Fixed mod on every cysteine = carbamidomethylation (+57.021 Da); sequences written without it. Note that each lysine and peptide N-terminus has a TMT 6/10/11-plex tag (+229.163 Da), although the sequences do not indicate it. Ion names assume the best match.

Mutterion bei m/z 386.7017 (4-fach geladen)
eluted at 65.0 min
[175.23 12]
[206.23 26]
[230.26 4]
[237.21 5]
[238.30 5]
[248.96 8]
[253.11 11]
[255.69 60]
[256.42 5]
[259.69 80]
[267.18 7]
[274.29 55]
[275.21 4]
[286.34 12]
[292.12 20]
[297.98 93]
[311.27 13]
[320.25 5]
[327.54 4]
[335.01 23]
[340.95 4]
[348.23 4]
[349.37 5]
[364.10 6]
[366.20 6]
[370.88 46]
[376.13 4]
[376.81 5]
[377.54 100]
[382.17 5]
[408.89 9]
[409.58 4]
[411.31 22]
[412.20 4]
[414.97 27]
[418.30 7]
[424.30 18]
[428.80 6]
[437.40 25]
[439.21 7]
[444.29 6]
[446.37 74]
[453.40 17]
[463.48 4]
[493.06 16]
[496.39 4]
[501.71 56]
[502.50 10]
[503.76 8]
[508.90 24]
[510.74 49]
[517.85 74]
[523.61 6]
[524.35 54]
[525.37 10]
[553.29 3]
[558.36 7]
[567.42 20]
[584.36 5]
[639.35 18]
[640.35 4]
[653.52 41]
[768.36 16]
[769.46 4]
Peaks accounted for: y1 +R 175.23 | y2 +V 274.29 | y3 +H 411.31 | y3^2+ 206.23 | y4^2+ +V 255.69 | y5 +E 639.35 | y5^2+ 320.25 | y6^3+ +H 259.69 | y7^2+ +D 446.37 | y7^3+ 297.98 | y8^2+ +E 510.74 | y9^2+ +F 584.36 | b1 +F 377.54 | b2 +F 524.35 | b3 +E 653.52 | b4 +D 768.36 | b5^2+ +H 453.40 | b6^2+ +E 517.85 | b7^2+ +V 567.42 | y5-H2O^2+ 311.27 | y7-H2O^2+ 437.40 | b6-H2O^2+ 508.90 | a1 349.37 | a2 496.39 | y3 isotope 412.20 | b2 isotope 525.37 | y5 isotope 640.35 | b4 isotope 769.46
Peptide call: FFEDHEVHVR - very strong, 99%
Elemental formula: C68[13C]4H103N18[15N]O19
Error: -0.3 ppm
Matched intensity: 71%
Bond coverage: 9 of 9
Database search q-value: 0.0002
Taxon: Paratrimastix pyriformis
Observed mass: 1542.778 Da

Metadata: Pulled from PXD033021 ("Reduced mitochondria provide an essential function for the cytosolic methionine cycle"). organism=Paratrimastix pyriformis. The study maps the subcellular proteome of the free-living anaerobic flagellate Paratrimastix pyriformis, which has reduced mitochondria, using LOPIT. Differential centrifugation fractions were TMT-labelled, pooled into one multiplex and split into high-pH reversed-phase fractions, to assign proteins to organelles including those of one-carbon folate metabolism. Recorded for this sample: material: cells; tmt channels: differential centrifugation subcellular fractions (LOPIT). Proteolysis: trypsin. The mass spectrometer used was Orbitrap Fusion, with CID as the fragmentation method. Fragments were measured at unit resolution, so match them within 0.5 m/z.